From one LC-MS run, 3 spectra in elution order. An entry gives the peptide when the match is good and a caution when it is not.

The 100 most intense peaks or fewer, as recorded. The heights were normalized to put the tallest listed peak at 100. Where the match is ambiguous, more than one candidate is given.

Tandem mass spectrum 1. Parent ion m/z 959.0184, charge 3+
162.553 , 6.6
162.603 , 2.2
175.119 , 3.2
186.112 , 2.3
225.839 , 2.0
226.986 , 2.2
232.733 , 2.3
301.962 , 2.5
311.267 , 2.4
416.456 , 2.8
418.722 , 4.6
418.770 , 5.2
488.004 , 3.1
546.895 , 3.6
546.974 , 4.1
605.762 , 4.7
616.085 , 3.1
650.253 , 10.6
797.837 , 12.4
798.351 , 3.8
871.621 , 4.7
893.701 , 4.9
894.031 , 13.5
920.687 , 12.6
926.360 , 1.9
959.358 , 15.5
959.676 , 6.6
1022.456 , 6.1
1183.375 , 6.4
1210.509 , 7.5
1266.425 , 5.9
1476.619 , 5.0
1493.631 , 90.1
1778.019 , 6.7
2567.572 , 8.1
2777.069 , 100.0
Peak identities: 1493.63 [y13] | 797.84 [y14²⁺] | 1210.51 [y10] | 1022.46 [y8] | 1476.62 [y13-NH3] | 605.76 [y10²⁺] | 175.12 [y1] | 926.36 [p-H3PO4³⁺]
Proposed peptides: {"SRS[Phospho]DTENS[Phospho]EDTPGEGMC[Carbamidomethyl]EESVKDR": "doubtful", "S[Phospho]RSDTENS[Phospho]EDTPGEGMC[Carbamidomethyl]EESVKDR": "doubtful", "S[Phospho]RS[Phospho]DTENSEDTPGEGMC[Carbamidomethyl]EESVKDR": "doubtful", "SRS[Phospho]DT[Phospho]ENSEDTPGEGMC[Carbamidomethyl]EESVKDR": "doubtful"}

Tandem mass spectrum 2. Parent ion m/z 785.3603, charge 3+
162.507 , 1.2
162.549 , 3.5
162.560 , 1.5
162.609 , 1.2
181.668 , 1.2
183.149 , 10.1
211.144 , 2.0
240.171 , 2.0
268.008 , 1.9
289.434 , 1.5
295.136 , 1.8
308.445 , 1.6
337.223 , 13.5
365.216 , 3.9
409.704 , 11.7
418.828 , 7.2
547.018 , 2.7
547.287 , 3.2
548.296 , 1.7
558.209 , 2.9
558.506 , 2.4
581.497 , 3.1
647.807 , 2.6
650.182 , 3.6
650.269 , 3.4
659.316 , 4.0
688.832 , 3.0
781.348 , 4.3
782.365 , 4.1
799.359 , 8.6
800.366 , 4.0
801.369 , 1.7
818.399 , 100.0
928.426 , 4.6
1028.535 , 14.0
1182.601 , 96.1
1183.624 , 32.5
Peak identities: 818.40 [y9] | 1182.60 [y13] | 1028.54 [y11] | 409.70 [y9²⁺] | 183.15 [int. PI-CO] | 799.36 [b9-H3PO4] | 800.37 [b9-H3PO4 M+1] | 659.32 [int. PSQAFQ] | 365.22 [int. PGPI] | 547.29 [y6] | 211.14 [int. PI] | 801.37 [b9-H3PO4 M+2]
Proposed peptides: {"SASTS[Phospho]PSQAFQPGPIPSSGAGSQK": "doubtful", "S[Phospho]ASTSPSQAFQPGPIPSSGAGSQK": "doubtful", "SAS[Phospho]TSPSQAFQPGPIPSSGAGSQK": "doubtful", "SASTSPS[Phospho]QAFQPGPIPSSGAGSQK": "doubtful"}

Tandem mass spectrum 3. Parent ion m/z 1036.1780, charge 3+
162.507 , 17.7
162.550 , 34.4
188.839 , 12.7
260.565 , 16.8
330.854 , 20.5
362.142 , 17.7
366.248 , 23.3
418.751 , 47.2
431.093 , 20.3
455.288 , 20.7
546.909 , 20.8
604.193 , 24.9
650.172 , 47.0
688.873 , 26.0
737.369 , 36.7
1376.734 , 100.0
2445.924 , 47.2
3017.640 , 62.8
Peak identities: 1376.73 [y12] | 737.37 [y6] | 688.87 [y12²⁺]
Proposed peptides: {"TNLASS[Phospho]PKDTGPAPALEPQTTVIHNPVDR": "doubtful", "T[Phospho]NLASSPKDTGPAPALEPQTTVIHNPVDR": "doubtful", "TNLAS[Phospho]SPKDTGPAPALEPQTTVIHNPVDR": "doubtful"}

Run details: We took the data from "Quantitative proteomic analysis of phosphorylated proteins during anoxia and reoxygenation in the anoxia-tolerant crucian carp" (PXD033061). Species sampled: Carassius carassius. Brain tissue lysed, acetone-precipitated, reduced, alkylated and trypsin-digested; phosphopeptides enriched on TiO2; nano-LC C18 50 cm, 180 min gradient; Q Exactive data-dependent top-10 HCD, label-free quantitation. Sample conditions: material: brain; extract: phosphopeptides (TiO2 enrichment). For digestion, trypsin was used. Tandem mass spectra were obtained on Q Exactive.